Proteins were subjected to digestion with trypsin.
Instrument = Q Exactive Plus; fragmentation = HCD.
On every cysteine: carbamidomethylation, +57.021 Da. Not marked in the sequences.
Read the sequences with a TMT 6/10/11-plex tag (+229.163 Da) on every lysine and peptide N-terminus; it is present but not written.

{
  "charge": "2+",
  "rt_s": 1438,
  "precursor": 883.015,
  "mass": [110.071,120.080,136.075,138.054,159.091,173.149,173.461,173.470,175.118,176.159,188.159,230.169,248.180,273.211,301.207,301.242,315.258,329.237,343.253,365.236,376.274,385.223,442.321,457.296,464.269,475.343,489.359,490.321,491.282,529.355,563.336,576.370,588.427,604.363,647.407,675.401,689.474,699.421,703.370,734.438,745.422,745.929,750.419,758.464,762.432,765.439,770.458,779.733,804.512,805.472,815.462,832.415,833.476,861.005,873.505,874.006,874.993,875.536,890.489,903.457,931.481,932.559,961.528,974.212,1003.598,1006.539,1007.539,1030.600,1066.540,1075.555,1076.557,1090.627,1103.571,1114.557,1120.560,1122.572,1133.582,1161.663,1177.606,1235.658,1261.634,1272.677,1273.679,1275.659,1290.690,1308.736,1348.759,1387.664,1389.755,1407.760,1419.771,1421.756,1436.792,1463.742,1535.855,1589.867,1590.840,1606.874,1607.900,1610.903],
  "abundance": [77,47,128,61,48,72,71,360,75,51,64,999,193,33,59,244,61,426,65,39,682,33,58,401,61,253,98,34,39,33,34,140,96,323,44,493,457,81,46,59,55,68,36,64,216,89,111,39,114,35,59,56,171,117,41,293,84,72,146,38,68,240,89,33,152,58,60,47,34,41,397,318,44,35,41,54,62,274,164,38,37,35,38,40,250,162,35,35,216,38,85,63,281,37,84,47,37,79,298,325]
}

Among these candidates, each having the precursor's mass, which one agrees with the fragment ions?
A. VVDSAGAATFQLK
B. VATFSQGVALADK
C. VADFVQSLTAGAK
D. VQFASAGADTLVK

D, peptide VQFASAGADTLVK. Compare the matched b and y ions: 5 for A, 6 for B, 4 for C and 23 for D.

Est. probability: 99%
Fragment ions: imm F at 120.08, cleaved tag at 230.17, a1+ at 301.24, b1+ at 329.24, y1+ at 376.27, b2+ at 457.30, y2+ at 475.34, a3+ at 576.37, y3+ at 588.43, b3+ at 604.36, a4+ at 647.41, b4+ at 675.40, y4+ at 689.47, a5+ at 734.44, b5+ at 762.43, a6+ at 805.47, b6-H2O+ at 815.46, b6+ at 833.48, p-H2O++ at 874.01, y6+ at 875.54, b7+ at 890.49, y7+ at 932.56, b8+ at 961.53, y8+ at 1003.60, b9+ at 1076.56, y9+ at 1090.63, y10+ at 1161.66, b10+ at 1177.61, b11-H2O+ at 1272.68, b11-H2O+ iso1 at 1273.68, b11+ at 1290.69, y11+ at 1308.74, b12+ at 1389.76, y12-NH3+ at 1419.77, y12+ at 1436.79